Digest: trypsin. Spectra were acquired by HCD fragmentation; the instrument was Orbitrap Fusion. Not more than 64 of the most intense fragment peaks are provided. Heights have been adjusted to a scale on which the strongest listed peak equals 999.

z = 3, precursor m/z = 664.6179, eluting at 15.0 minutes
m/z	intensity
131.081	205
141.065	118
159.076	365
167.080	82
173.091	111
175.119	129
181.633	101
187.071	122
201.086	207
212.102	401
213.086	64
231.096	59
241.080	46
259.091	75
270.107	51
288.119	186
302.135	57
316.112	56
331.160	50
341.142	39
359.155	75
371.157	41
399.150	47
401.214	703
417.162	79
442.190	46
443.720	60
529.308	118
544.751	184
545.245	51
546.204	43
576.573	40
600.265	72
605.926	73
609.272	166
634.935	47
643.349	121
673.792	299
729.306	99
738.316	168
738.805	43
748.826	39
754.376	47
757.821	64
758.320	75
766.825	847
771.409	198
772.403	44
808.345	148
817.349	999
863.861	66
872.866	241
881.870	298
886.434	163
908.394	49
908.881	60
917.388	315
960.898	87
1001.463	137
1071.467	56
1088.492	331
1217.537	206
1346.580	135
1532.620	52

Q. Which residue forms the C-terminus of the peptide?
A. It is arginine (R).

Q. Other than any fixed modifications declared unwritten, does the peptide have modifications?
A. No, none to report.

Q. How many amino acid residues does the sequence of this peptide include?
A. Residues: 18.

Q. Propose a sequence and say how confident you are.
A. ASAETGEEESDDQNKPER (0.99)

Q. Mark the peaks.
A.
a2: 131.081
b2-H2O: 141.065
b2: 159.076
int(AE-CO): 173.091
y1: 175.119
int(GE): 187.071
int(AE): 201.086
b3-H2O: 212.102
int(ET-H2O): 213.086
int(ET): 231.096
int(EE-H2O): 241.080
int(EE): 259.091
int(SAE-H2O): 270.107
int(SAE): 288.119
int(AET): 302.135
int(GEE): 316.112
a4: 331.160
b4-H2O: 341.142
b4: 359.155
y3: 401.214
int(ETGE): 417.162
b5-H2O: 442.190
y7²⁺: 443.720
y4: 529.308
y9²⁺: 544.751
y10-H2O²⁺: 600.265
y10²⁺: 609.272
y5: 643.349
y11²⁺: 673.792
y12-H2O²⁺: 729.306
y12²⁺: 738.316
y6-NH3: 754.376
y13-H2O²⁺: 757.821
y13-H2O²⁺ isotope: 758.320
y13²⁺: 766.825
y6: 771.409
y14-H2O²⁺: 808.345
y14²⁺: 817.349
y15-H2O²⁺: 872.866
y15²⁺: 881.870
y7: 886.434
y16-NH3²⁺: 908.881
y16²⁺: 917.388
y17²⁺: 960.898
y8: 1001.463
y9-NH3: 1071.467
y9: 1088.492
y10: 1217.537
y11: 1346.580

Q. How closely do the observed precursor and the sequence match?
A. The mass error is -1.7 ppm, as the calculated m/z is 664.6190.

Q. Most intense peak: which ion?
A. The ion at m/z 817.349 is y14²⁺, corresponding to the last 14 residues (TGEEESDDQNKPER), charge 2+.

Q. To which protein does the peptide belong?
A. At4g21445 (CRR9, Q8W1B3), residues 54 to 71 (shared; other genes: 1).

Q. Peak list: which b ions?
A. b2 and b4.